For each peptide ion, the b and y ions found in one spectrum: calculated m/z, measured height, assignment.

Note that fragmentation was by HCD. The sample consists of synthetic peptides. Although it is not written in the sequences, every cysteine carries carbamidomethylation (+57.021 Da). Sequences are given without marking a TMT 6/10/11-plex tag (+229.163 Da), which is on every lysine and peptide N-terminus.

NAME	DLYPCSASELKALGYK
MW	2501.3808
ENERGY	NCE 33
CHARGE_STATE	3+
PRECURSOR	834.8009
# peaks
345.197  10000 [b1]
376.276  3401 [y1]
458.281  9302 [b2]
539.339  1200 [y2]
569.373  1000 [y6^2]
596.361  4500 [y3]
621.345  9502 [b3]
625.915  2000 [y7^2]
690.437  500 [y8^2]
709.445  2200 [y4]
718.397  200 [b4]
733.953  700 [y9^2]
769.471  400 [y10^2]
780.482  2700 [y5]
812.987  700 [y11^2]
861.960  1600 [b11^2]
878.428  400 [b5]
893.003  700 [y12^2]
897.479  1100 [b12^2]
941.529  5898 [y13^2]
954.021  600 [b13^2]
965.460  300 [b6]
982.532  300 [b14^2]
1023.061  1200 [y14^2]
1036.497  400 [b7]
1064.063  300 [b15^2]
1079.603  500 [y15^2]
1123.529  300 [b8]
1137.740  500 [y6]
1250.824  300 [y7]
1252.572  600 [b9]
1365.656  200 [b10]
1466.898  200 [y9]
1537.935  100 [y10]
1624.967  100 [y11]
1882.051  200 [y13]
$$$$

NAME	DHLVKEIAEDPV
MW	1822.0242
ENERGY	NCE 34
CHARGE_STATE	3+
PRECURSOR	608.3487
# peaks
118.086  100 [y1]
215.139  10000 [y2]
241.632  400 [b2^2]
298.174  800 [b3^2]
330.166  900 [y3]
345.197  1700 [b1]
347.708  400 [b4^2]
482.256  2500 [b2]
526.337  1600 [b5^2]
590.858  4800 [b6^2]
595.340  1200 [b3]
647.400  2500 [b7^2]
682.919  1899 [b8^2]
694.409  600 [b4]
747.440  1700 [b9^2]
804.953  6602 [b10^2]
$$$$

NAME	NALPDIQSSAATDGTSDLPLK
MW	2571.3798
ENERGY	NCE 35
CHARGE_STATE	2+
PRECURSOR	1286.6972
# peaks
344.213  2700 [b1]
376.276  4800 [y1]
415.250  7998 [b2]
489.360  300 [y2]
528.334  10000 [b3]
586.413  9800 [y3]
699.497  6201 [y4]
740.414  5400 [b5]
814.524  700 [y5]
853.498  1500 [b6]
901.556  1000 [y6]
981.557  1300 [b7]
1002.603  400 [y7]
1059.625  3899 [y8]
1068.589  600 [b8]
1155.621  800 [b9]
1174.652  900 [y9]
1226.658  900 [b10]
1275.699  1000 [y10]
1297.695  600 [b11]
1346.736  700 [y11]
1417.774  900 [y12]
1504.806  600 [y13]
1513.770  1200 [b13]
1591.838  1200 [y14]
1719.896  400 [y15]
1832.980  600 [y16]
1873.898  700 [b17]
$$$$

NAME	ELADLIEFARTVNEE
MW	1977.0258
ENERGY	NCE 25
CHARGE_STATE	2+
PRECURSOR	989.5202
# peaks
359.213  3999 [b1]
391.146  1000 [y3]
472.297  2300 [b2]
543.334  2100 [b3]
591.262  400 [y5]
658.361  10000 [b4]
694.393  1100 [b10^2]
744.917  500 [b11^2]
747.363  900 [y6]
771.445  2100 [b5]
794.451  1400 [b12^2]
818.400  1100 [y7]
851.472  1300 [b13^2]
884.529  2200 [b6]
915.994  3899 [b14^2]
965.469  2400 [y8]
1013.572  2400 [b7]
1094.511  1500 [y9]
1160.640  500 [b8]
1207.595  900 [y10]
1231.677  300 [b9]
1320.679  2100 [y11]
1435.706  400 [y12]
1506.743  300 [y13]
$$$$

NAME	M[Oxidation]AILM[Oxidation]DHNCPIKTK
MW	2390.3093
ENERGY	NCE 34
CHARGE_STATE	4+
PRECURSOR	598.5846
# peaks
376.276  606 [y1]
377.206  303 [b1]
417.794  757 [y3^2]
448.243  454 [b2]
474.336  606 [y4^2]
477.323  757 [y2]
485.955  2878 [y8^3]
522.863  10000 [y5^2]
524.297  606 [y9^3]
537.270  606 [b7^2]
561.327  1061 [b3]
573.309  454 [y10^3]
602.878  6514 [y6^2]
611.004  303 [y11^3]
648.699  152 [y12^3]
659.899  6968 [y7^2]
672.378  909 [y13^3]
674.306  303 [b9^2]
674.411  606 [b4]
728.429  757 [y8^2]
785.942  606 [y9^2]
936.473  303 [b6]
$$$$

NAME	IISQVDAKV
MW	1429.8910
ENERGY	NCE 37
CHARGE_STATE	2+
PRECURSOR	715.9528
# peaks
343.254  10000 [b1]
456.338  3501 [b2]
475.344  1801 [y2]
543.370  1400 [b3]
546.381  5801 [y3]
657.413  3701 [b8^2]
661.408  1899 [y4]
671.429  1700 [b4]
760.477  1000 [y5]
770.497  700 [b5]
885.524  2800 [b6]
888.535  900 [y6]
956.561  900 [b7]
975.567  2500 [y7]
1088.651  2300 [y8]
$$$$

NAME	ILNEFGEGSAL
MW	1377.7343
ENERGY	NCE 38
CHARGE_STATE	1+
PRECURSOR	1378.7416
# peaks
203.139  100 [y2]
343.254  10000 [b1]
456.338  4399 [b2]
570.381  3999 [b3]
699.424  3701 [b4]
846.492  1000 [b5]
903.514  800 [b6]
1032.556  600 [b7]
1089.578  400 [b8]
1176.610  300 [b9]
$$$$

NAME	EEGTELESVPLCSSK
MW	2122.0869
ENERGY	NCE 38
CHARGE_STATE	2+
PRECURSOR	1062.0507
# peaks
359.213  2200 [b1]
376.276  3101 [y1]
463.308  1801 [y2]
488.255  2200 [b2]
545.277  800 [b3]
550.340  1500 [y3]
618.329  700 [y9^2]
646.325  1600 [b4]
710.370  2000 [y4]
775.367  4199 [b5]
823.455  600 [y5]
888.451  2100 [b6]
920.507  10000 [y6]
1017.494  3201 [b7]
1019.576  500 [y7]
1104.526  3601 [b8]
1106.608  900 [y8]
1203.594  1400 [b9]
1235.650  600 [y9]
$$$$

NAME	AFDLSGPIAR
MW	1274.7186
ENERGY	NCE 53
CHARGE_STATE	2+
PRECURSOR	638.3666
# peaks
175.119  4399 [y1]
246.156  700 [y2]
301.207  3201 [b1]
448.276  1899 [b2]
456.293  300 [y4]
513.314  200 [y5]
563.303  10000 [b3]
600.346  100 [y6]
676.387  1200 [b4]
713.430  400 [y7]
763.419  1100 [b5]
820.440  600 [b6]
$$$$

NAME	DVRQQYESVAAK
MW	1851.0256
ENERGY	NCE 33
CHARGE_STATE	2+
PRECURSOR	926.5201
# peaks
345.197  300 [b1]
376.276  1000 [y1]
447.313  600 [y2]
518.350  600 [y3]
600.367  300 [b3]
617.418  200 [y4]
703.367  100 [b10^2]
704.450  500 [y5]
704.891  200 [y10^2]
754.425  10000 [y11^2]
833.493  100 [y6]
996.556  100 [y7]
1148.590  200 [b7]
1252.673  100 [y9]
1405.727  100 [b10]
1476.764  100 [b11]
$$$$

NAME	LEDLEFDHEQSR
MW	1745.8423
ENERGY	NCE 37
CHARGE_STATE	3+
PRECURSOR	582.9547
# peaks
175.119  1000 [y1]
262.151  700 [y2]
328.659  3201 [y5^2]
343.254  900 [b1]
386.173  800 [y6^2]
390.210  2300 [y3]
459.707  900 [y7^2]
472.297  1300 [b2]
519.252  4299 [y4]
524.228  200 [y8^2]
580.770  300 [y9^2]
587.324  10000 [b3]
614.806  400 [b8^2]
638.284  200 [y10^2]
656.311  4199 [y5]
679.327  200 [b9^2]
700.408  3501 [b4]
702.805  100 [y11^2]
771.338  2300 [y6]
829.450  3899 [b5]
918.406  1700 [y7]
976.519  400 [b6]
1047.449  600 [y8]
1091.546  1801 [b7]
1160.533  100 [y9]
$$$$